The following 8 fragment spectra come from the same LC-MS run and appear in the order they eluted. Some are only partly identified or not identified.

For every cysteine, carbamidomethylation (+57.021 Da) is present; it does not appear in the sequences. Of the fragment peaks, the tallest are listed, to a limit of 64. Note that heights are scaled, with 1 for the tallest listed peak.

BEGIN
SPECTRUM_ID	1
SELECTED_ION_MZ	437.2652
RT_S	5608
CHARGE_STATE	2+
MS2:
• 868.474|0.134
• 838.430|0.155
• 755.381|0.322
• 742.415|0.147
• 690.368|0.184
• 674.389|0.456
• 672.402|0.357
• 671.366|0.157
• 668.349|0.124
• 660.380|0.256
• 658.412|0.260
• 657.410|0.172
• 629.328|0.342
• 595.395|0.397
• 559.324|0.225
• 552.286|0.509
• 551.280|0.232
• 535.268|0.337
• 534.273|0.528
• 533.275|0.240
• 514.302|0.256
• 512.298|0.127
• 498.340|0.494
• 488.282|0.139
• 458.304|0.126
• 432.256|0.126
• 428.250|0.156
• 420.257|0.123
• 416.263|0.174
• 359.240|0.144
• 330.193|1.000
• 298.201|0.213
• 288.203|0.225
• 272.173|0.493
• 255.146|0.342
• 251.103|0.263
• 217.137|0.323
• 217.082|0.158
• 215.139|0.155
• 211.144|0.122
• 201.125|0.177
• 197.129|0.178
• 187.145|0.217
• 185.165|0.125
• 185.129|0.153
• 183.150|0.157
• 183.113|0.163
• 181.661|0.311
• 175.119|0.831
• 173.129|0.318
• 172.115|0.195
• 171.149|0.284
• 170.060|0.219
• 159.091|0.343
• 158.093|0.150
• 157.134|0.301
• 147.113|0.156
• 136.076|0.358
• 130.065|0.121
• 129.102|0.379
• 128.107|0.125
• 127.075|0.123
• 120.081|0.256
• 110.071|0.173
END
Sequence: VTLAEIAR with an M+1 precursor
P(correct): 0.99
Alternative assignments: nothing close
Theoretical neutral mass: 871.5127 Da
Bonds covered: 5 of 7
Species: Mycobacterium tuberculosis
Neutral mass: 872.516 Da (M+1 peak)
Fragment matches: 175.12 y1, 359.24 y3, 488.28 y4, 559.32 y5, 672.40 y6, 201.13 b2, 158.09 y1-NH3, 183.11 b2-H2O, 173.13 a2, 428.25 p-NH3^2

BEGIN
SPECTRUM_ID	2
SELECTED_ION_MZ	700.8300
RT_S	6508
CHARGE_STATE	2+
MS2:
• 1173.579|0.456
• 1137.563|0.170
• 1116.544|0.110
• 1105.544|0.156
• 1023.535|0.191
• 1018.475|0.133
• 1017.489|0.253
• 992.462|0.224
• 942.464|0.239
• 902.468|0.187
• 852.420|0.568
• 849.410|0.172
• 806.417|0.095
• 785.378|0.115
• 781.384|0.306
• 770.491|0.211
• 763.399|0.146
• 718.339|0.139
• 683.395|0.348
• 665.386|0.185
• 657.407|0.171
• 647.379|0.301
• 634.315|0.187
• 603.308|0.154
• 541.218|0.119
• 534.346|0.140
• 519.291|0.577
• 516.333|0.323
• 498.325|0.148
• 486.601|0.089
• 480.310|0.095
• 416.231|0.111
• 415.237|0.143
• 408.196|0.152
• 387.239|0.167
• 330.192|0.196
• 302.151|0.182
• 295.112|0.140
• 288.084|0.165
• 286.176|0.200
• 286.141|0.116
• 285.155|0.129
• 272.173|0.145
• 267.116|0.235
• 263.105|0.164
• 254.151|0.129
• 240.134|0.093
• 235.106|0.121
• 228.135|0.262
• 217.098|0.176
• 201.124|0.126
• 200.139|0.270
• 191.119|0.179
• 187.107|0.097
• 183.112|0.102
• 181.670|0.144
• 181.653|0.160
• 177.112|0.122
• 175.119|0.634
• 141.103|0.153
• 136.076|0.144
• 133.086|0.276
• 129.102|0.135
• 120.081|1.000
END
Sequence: unidentified
Neutral mass: 1399.645 Da

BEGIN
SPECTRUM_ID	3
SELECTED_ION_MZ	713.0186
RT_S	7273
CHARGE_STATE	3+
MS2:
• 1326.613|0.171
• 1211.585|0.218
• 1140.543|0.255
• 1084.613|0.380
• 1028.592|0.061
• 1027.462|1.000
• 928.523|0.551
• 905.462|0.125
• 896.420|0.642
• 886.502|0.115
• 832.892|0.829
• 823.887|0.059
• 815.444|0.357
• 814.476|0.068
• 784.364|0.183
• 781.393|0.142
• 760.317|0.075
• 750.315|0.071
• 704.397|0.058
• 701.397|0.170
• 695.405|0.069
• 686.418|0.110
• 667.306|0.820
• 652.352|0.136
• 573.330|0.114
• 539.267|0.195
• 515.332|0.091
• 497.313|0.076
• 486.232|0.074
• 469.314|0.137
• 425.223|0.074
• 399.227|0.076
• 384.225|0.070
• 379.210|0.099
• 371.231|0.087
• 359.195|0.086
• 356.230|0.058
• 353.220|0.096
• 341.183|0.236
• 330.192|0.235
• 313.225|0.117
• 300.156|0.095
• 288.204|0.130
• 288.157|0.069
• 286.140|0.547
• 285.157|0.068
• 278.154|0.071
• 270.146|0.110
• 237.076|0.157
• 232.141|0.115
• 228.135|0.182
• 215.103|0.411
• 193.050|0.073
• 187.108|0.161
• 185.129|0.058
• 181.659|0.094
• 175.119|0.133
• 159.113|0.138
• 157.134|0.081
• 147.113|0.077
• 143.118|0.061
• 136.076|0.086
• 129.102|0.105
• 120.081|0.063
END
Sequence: SVTAIPPDASYEPKWDGFR with an M+1 precursor
P(correct): 0.90
Alternative assignments: nothing close
Theoretical neutral mass: 2135.0324 Da
Bonds covered: 8 of 18
Species: Mycobacterium tuberculosis
Neutral mass: 2136.034 Da (M+1 peak)
Fragment matches: 175.12 y1, 379.21 y3, 905.46 y7, 784.36 y13^2, 832.89 y14^2, 187.11 b2, 288.16 b3, 359.20 b4, 823.89 y14-H2O^2, 270.15 b3-H2O, 341.18 b4-H2O, 159.11 a2, 120.08 F immonium, 136.08 Y immonium

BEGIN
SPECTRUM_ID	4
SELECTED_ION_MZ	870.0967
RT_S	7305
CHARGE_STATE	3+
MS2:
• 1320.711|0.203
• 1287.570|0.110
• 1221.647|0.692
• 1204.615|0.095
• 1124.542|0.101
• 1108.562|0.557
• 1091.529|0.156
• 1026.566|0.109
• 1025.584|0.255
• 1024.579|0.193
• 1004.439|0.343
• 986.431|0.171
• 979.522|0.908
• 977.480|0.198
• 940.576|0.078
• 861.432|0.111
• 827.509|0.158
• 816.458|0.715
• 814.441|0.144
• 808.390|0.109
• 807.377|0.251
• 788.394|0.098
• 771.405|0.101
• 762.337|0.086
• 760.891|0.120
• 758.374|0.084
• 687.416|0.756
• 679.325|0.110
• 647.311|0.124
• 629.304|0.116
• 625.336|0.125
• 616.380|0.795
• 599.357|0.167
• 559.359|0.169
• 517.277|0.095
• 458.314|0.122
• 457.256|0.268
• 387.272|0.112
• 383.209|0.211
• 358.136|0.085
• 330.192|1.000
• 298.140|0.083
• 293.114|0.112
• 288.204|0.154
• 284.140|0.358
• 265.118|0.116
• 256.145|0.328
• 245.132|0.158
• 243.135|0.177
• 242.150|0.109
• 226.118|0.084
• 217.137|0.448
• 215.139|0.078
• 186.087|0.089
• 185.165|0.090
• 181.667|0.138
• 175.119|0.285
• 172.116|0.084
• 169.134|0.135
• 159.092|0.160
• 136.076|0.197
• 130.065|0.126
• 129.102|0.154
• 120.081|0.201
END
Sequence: LMSESVDGGQPWVLEYEAGTAVIR with an M+1 precursor
P(correct): 0.99
Alternative assignments: nothing close
Theoretical neutral mass: 2606.2687 Da
Bonds covered: 16 of 23
Species: Mycobacterium tuberculosis
Neutral mass: 2607.268 Da (M+1 peak)
Fragment matches: 175.12 y1, 288.20 y2, 387.27 y3, 458.31 y4, 559.36 y5, 616.38 y6, 687.42 y7, 816.46 y8, 979.52 y9, 1108.56 y10, 1221.65 y11, 1320.71 y12, 788.39 y22^3, 245.13 b2, 647.31 b6, 762.34 b7, 1004.44 b10, 1287.57 b12, 599.36 y6-NH3, 1091.53 y10-NH3, 1204.62 y11-NH3, 629.30 b6-H2O, 986.43 b10-H2O, 217.14 a2, 186.09 internal GQ, 215.14 internal LE-CO, 226.12 internal QP, 243.14 internal LE, 256.15 internal PW-CO, 265.12 internal EY-CO, 284.14 internal PW, 293.11 internal EY, 358.14 internal DGGQ, 383.21 internal PWV, 625.34 internal PWVLE, 136.08 Y immonium, 159.09 W immonium

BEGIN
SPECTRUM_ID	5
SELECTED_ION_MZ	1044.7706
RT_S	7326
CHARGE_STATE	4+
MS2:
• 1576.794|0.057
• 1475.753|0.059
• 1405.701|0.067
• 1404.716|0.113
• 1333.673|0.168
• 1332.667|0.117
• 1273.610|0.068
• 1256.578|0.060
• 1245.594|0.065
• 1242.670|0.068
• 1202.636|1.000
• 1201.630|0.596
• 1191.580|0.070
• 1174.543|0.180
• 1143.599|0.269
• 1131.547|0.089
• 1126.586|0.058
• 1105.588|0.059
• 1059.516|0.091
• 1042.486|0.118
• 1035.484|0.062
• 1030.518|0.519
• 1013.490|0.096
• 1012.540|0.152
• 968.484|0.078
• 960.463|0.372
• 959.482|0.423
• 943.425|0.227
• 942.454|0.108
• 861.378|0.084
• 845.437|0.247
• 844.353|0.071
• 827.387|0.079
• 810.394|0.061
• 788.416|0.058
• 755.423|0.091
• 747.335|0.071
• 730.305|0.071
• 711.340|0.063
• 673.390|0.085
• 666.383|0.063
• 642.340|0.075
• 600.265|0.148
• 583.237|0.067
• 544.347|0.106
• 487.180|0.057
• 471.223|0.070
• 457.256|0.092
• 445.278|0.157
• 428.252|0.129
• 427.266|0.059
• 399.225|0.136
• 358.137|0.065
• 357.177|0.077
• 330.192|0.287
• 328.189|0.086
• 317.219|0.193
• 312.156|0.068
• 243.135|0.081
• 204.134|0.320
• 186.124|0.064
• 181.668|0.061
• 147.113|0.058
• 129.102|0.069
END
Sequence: LENNEFNVVDVGSLNGTYVNREPVDSAVLANGDEVQIGK with an M+1 precursor
P(correct): 0.95
Alternative assignments: LENNEFNVVDVGSLN(+0.98)GTYVNREPVDSAVLANGDEVQIGK 0.05
Either deamidation, or the instrument picked a heavier isotope.
Theoretical neutral mass: 4174.0455 Da
Bonds covered: 22 of 38
Species: Mycobacterium tuberculosis
Neutral mass: 4175.053 Da (M+1 peak)
Fragment matches (best match): 147.11 y1, 204.13 y2, 317.22 y3, 445.28 y4, 544.35 y5, 673.39 y6, 788.42 y7, 845.44 y8, 959.48 y9, 1030.52 y10, 1143.60 y11, 1242.67 y12, 1105.59 y21^2, 243.14 b2, 357.18 b3, 471.22 b4, 600.27 b5, 747.34 b6, 861.38 b7, 1059.52 b9, 1174.54 b10, 1273.61 b11, 129.10 y1-H2O, 186.12 y2-H2O, 427.27 y4-H2O, 428.25 y4-NH3, 328.19 y6-H2O^2, 942.45 y9-NH3, 1013.49 y10-NH3, 1126.59 y11-NH3, 583.24 b5-NH3, 730.31 b6-NH3, 844.35 b7-NH3, 943.43 b8-NH3, 1042.49 b9-NH3, 1256.58 b11-NH3, 312.16 internal PVD, 358.14 internal ENN, 487.18 internal ENNE

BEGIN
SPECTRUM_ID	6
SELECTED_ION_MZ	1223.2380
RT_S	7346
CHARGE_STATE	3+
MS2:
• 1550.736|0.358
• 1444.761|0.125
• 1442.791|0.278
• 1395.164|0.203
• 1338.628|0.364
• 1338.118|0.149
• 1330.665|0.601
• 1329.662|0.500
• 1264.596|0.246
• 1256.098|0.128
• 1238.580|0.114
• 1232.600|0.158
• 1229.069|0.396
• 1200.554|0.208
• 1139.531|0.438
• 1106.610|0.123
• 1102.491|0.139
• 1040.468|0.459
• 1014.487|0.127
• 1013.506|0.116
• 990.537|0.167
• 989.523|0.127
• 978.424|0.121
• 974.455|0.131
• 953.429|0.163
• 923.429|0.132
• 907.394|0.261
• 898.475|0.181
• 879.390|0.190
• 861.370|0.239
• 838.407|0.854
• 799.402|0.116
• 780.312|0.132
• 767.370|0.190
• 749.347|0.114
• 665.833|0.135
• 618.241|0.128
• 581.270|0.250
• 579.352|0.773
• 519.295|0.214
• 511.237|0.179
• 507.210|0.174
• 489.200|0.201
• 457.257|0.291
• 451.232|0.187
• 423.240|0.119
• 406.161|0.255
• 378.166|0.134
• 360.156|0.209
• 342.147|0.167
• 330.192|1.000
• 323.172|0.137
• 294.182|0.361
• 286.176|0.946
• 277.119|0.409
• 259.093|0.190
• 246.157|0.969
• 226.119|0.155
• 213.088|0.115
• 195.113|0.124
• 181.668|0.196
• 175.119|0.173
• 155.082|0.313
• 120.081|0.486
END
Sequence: ETFEESGVLFAGPVDQDHSAPNSIVSDASVYGDAR with an M+1 precursor
P(correct): 0.99
Alternative assignments: nothing close
Theoretical neutral mass: 3665.6758 Da
Bonds covered: 18 of 34
Species: Mycobacterium tuberculosis
Neutral mass: 3666.692 Da (M+1 peak)
Fragment matches: 175.12 y1, 246.16 y2, 581.27 y5, 767.37 y7, 838.41 y8, 953.43 y9, 1040.47 y10, 1550.74 y15, 923.43 y18^2, 1102.49 y21^2, 1200.55 y23^2, 1229.07 y24^2, 1338.12 y26^2, 378.17 b3, 507.21 b4, 780.31 b7, 1139.53 b10, 1264.60 b24^2, 213.09 b2-H2O, 360.16 b3-H2O, 489.20 b4-H2O, 618.24 b5-H2O, 861.37 b8-H2O, 974.46 b9-H2O, 155.08 internal GP, 226.12 internal AGP, 259.09 internal EE, 277.12 internal FE, 406.16 internal FEE, 120.08 F immonium, 1338.63 y26^2 13C

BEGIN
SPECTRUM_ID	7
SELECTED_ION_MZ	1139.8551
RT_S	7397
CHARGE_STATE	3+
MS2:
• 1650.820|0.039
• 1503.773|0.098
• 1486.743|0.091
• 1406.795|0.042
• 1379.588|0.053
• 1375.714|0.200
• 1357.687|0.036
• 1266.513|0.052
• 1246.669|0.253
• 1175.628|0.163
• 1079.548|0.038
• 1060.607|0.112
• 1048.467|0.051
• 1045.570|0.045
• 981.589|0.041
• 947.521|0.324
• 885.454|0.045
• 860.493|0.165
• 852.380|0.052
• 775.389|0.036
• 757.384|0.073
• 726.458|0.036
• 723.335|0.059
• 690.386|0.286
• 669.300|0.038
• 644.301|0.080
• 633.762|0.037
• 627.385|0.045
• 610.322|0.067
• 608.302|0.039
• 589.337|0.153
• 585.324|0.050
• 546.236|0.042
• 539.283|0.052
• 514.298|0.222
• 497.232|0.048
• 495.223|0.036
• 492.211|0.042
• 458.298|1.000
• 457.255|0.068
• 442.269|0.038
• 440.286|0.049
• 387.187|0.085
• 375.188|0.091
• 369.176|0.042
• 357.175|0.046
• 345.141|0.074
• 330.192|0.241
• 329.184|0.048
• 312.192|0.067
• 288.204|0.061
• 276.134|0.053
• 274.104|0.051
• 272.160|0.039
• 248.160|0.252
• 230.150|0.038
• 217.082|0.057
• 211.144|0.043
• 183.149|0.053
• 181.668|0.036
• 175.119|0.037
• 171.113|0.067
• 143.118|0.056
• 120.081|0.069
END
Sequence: ADFEALYHGDM(+15.99)LVEGDTSEQLEDLHPLPTAS with an M+1 precursor
P(correct): 0.60
Alternative assignments: something unlisted 0.40
Neutral mass: 3416.543 Da (M+1 peak)
Fragment matches: 375.19 y4, 585.32 y6, 1079.55 y10, 1266.51 b11, 633.76 b11^2, 1379.59 b12, 357.18 y4-H2O, 120.08 F immonium

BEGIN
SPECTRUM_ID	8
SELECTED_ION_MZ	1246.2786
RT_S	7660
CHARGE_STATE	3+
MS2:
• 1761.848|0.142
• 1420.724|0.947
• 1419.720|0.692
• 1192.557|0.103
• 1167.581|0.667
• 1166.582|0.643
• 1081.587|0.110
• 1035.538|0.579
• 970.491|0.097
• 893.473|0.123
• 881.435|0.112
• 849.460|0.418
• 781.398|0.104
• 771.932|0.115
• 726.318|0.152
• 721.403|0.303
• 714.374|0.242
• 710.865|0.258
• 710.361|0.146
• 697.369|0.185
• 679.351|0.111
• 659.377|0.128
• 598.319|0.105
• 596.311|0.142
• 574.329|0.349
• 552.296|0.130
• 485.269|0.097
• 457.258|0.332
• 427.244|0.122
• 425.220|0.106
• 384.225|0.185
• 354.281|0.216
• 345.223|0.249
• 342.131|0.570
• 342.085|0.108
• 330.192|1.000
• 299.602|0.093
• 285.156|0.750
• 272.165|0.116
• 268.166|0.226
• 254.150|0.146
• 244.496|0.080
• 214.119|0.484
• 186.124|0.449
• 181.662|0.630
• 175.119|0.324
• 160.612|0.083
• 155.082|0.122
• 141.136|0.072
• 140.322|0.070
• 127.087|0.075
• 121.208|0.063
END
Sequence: NVAVTGATPVAVTNCLNFGSPEDPGVMWQFTQAVR with an M+3 precursor
P(correct): 0.85
Alternative assignments: something unlisted 0.15
Theoretical neutral mass: 3732.8029 Da
Bonds covered: 13 of 34
Species: Mycobacterium tuberculosis
Neutral mass: 3735.814 Da (M+3 peak)
Fragment matches: 175.12 y1, 345.22 y3, 574.33 y5, 721.40 y6, 849.46 y7, 1035.54 y8, 1166.58 y9, 1419.72 y12, 710.36 y12^2, 214.12 b2, 285.16 b3, 384.23 b4, 485.27 b5, 714.37 b8, 596.31 b7-NH3, 893.47 b10-NH3, 186.12 a2, 127.09 internal PG-CO, 155.08 internal PG, 254.15 internal PGV, 268.17 internal PVA, 342.13 internal PED, 710.87 y12^2 13C, 1167.58 y9 13C, 1420.72 y12 13C

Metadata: Source species: Mycobacterium tuberculosis H37Rv. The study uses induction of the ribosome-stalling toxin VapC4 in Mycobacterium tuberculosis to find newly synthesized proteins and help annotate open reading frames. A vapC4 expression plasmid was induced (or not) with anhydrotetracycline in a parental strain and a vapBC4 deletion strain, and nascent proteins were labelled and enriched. Proteolysis was carried out with trypsin. Instrument of acquisition: Orbitrap Eclipse.